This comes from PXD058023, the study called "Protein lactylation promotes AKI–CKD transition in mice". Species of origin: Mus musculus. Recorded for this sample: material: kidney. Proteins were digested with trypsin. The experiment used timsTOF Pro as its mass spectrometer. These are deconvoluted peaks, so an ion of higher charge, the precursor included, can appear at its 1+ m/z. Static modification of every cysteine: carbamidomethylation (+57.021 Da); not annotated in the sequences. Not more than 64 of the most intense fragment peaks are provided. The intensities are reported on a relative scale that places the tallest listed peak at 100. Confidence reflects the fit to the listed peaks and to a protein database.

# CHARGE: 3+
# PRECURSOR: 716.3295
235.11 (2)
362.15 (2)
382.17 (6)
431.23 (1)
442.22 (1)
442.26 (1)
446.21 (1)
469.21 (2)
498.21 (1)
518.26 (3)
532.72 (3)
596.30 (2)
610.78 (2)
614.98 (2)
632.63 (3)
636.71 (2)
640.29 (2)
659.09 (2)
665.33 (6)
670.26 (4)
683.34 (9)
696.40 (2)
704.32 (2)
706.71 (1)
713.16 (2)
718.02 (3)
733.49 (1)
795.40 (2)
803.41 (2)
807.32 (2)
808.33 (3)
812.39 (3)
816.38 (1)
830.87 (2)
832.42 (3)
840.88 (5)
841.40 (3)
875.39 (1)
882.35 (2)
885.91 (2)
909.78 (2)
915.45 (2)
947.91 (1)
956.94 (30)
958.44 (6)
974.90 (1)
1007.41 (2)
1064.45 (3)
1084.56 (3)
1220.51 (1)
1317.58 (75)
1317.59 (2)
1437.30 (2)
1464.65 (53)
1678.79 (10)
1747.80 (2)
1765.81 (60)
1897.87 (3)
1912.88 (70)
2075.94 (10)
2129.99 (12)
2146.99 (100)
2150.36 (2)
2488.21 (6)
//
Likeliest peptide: AYFSK[hydroxyisobutyryl]FPGVWAHGDYCR (fairly confident)
Mods: hydroxyisobutyrylation on K5 | Intensity explained: 82% | Bonds covered: 11 of 16 | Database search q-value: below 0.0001 | From protein: Acetoacetyl-CoA synthetase (Aacs, Q9D2R0) | Taxon: Mus musculus
Fragment annotation: 2146.99 p, 1317.58 y11, 1912.88 y15, 1765.81 y14, 1464.65 y12, 956.94 y15 2+, 2075.94 y16, 1678.79 y13, 683.34 b5, 382.17 b3, 665.33 b5-H2O, 670.26 y5, 532.72 y8 2+, 812.39 b6-H2O, 1064.45 y8, 1747.80 y14-H2O, 235.11 b2, 469.21 b4, 807.32 y6, 610.78 y10 2+, 830.87 y13-H2O 2+, 498.21 y3, 1220.51 y10, 816.38 b14-H2O 2+